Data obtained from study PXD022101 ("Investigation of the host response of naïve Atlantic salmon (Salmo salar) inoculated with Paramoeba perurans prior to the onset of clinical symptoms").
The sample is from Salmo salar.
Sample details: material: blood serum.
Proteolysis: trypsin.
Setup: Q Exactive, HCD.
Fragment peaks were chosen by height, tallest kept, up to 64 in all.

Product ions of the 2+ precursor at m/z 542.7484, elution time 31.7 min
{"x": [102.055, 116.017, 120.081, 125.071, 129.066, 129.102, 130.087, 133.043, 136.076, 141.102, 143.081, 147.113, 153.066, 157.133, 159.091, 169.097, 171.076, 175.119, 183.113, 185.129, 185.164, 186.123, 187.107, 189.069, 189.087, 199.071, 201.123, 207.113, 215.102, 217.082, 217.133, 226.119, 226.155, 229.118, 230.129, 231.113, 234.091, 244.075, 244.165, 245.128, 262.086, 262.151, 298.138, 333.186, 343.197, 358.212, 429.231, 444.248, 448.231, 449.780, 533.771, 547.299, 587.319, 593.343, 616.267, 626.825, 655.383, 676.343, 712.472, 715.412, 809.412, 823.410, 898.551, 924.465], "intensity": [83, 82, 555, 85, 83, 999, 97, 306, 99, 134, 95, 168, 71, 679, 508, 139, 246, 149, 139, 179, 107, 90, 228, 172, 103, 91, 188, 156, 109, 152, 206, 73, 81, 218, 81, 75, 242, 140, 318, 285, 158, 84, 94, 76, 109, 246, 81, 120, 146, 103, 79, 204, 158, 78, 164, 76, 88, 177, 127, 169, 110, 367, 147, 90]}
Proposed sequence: C[+57.0215]TFEVWSR
Match confidence: 99%
Chemical formula: C48H69N13O14S
Monoisotopic mass: 1083.4808 Da
Precursor mass error: +1.4 ppm
Share of listed intensity explained: 28%
Backbone bonds with an ion: 7 of 7
Species: Salmo salar
Fragment matches: 102.055: immonium E, 120.081: immonium F, 133.043: a1, 159.091: immonium W, 175.119: y1, 234.091: a2, 244.075: b2-H2O, 262.086: b2, 262.151: y2, 448.231: y3, 547.299: y4, 676.343: y5, 823.410: y6, 924.465: y7